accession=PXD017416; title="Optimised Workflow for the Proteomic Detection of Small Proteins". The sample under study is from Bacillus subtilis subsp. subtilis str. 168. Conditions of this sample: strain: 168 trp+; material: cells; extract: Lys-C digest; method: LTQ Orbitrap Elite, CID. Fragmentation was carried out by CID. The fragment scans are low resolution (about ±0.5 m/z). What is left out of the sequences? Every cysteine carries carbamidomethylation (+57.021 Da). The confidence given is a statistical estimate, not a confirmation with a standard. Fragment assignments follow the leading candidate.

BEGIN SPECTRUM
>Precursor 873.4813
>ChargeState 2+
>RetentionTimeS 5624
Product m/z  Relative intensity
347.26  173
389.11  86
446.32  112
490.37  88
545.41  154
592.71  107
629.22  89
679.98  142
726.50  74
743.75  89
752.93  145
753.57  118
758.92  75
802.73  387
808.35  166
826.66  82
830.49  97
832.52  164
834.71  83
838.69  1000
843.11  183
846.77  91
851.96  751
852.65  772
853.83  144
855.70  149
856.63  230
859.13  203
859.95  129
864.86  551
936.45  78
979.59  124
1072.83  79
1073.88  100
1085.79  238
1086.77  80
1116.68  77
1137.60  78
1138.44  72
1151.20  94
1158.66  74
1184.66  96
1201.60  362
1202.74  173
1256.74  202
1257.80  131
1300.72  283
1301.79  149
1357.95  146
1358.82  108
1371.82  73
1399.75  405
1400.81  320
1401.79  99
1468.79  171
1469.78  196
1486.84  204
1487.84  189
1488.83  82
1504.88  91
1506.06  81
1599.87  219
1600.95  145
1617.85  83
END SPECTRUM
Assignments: y3 (347.26); y4 (446.32); y5 (545.41); y8 (832.52); y10 (1085.79); y12 (1256.74); y14 (1504.88); y14^2 (752.93); y15^2 (802.73); b3 (389.11); b4 (490.37); b11 (1201.60); b12 (1300.72); b13 (1399.75); b14 (1486.84); b15 (1599.87); b11-17 (1184.66); b14-18 (1468.79); b14-17 (1469.78); a13 (1371.82); prec-18^2 (864.86); y10 iso1 (1086.77); b11 iso1 (1202.74); y12 iso1 (1257.80); b12 iso1 (1301.79); b13 iso1 (1400.81); y14 iso1 (1506.06); b15 iso1 (1600.95)
Sequence: [+43.0058]-VVFTGNPRASEVVSIK, high
Modified residues: carbamylation on the N-terminus
Intensity explained: 47%
Bonds covered: 11 of 15
From protein: UDP-N-acetylglucosamine--N-acetylmuramyl-(pentapeptide) pyrophosphoryl-undecaprenol N-acetylglucosamine transferase (murG, P37585)
Species: Bacillus subtilis
Neutral mass: 1744.948 Da
Stretches of unproven order: G5-N6, P7-R8, A9-E11